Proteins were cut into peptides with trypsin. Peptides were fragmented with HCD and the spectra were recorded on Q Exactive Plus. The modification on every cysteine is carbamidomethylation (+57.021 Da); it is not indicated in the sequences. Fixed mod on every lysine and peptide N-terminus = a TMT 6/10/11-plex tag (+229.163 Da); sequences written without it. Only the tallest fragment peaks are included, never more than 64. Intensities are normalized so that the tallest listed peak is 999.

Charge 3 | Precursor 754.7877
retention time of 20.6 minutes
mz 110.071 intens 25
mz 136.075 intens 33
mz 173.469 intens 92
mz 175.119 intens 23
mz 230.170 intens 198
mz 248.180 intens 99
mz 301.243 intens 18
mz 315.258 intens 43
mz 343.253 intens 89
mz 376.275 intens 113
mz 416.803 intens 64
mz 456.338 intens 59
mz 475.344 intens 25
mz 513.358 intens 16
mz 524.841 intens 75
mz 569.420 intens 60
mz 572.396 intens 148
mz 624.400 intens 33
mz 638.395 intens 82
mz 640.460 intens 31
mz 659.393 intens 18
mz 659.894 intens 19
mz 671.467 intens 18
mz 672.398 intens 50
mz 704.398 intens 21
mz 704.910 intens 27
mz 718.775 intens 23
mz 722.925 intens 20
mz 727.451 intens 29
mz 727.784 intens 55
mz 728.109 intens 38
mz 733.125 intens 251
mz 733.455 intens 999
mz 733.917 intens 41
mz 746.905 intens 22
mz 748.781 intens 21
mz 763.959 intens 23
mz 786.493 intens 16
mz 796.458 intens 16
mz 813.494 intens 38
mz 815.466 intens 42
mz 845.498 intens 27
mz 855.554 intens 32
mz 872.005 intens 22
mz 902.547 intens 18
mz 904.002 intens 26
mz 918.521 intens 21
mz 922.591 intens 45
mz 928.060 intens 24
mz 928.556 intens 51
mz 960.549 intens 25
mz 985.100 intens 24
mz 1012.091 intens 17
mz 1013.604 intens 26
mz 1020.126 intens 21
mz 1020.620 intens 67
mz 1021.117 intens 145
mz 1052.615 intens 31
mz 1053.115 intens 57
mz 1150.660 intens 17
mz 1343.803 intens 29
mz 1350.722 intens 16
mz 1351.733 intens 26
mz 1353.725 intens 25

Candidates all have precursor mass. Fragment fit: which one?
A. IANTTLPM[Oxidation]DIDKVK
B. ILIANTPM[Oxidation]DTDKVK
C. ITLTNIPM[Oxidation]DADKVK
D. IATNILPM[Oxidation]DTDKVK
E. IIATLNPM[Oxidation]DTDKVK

ILIANTPM[Oxidation]DTDKVK, listed as B. Number of matched b and y ions: 5 for A, 12 for B, 5 for C, 8 for D and 10 for E.

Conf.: 90%
Explained peaks: 376.275 [y1+], 475.344 [y2+], 416.803 [y3++], 524.841 [y5++], 704.398 [y8++], 904.002 [y12++], 960.549 [y13++], 343.253 [b1+], 456.338 [b2+], 569.420 [b3+], 640.460 [b4+], 855.554 [b6+], 672.398 [y8-CH4SO++], 872.005 [y12-CH4SO++], 1150.660 [b9-CH4SO+], 315.258 [a1+], 748.781 [p-H2O+++], 230.170 [whole tag]